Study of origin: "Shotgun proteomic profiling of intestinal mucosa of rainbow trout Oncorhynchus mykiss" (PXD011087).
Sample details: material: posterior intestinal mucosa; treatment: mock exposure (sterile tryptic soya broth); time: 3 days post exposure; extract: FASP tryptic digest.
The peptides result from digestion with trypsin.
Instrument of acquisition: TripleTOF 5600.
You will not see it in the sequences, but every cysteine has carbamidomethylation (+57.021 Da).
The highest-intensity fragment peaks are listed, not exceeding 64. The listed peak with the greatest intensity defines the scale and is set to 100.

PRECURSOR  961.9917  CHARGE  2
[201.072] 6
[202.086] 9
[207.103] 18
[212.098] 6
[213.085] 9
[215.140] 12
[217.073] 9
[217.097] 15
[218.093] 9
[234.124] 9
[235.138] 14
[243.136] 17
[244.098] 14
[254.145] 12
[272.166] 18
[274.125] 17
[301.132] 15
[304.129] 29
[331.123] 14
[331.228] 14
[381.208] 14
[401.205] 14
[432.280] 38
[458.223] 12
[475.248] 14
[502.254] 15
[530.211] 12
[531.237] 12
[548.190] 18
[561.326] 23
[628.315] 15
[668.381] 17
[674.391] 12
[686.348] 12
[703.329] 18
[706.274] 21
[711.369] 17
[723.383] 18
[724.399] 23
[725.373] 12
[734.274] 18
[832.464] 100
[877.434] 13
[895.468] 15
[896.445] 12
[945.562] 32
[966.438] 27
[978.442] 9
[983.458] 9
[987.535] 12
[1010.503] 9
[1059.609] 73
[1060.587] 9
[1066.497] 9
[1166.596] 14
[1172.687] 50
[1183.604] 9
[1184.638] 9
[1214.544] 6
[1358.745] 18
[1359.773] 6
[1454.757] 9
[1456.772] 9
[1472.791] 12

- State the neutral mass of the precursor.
  1921.969 Da. Working: subtract the proton mass 1.00728 from the m/z, then multiply by 2.

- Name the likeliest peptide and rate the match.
  FSSENWLNIGTLETLAK (prob. 0.99)

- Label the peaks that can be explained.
  215.140 [internal TL], 217.097 [b2-H2O+], 304.129 [b3-H2O+], 331.123 [internal SEN], 331.228 [y3+], 401.205 [internal GTLE], 432.280 [y4+], 548.190 [b5-NH3+], 561.326 [y5+], 734.274 [b6-NH3+], 832.464 [y8+], 945.562 [y9+], 978.442 [b8+], 1059.609 [y10+], 1172.687 [y11+], 1358.745 [y12+], 1472.791 [y13+]

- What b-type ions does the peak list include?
  b8.

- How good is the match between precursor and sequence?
  Theoretical m/z 961.9965; mass error -5.0 ppm.

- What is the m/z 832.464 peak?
  m/z: 832.464 | Ion: y8+ | Description: the last 8 residues (GTLETLAK), charge 1+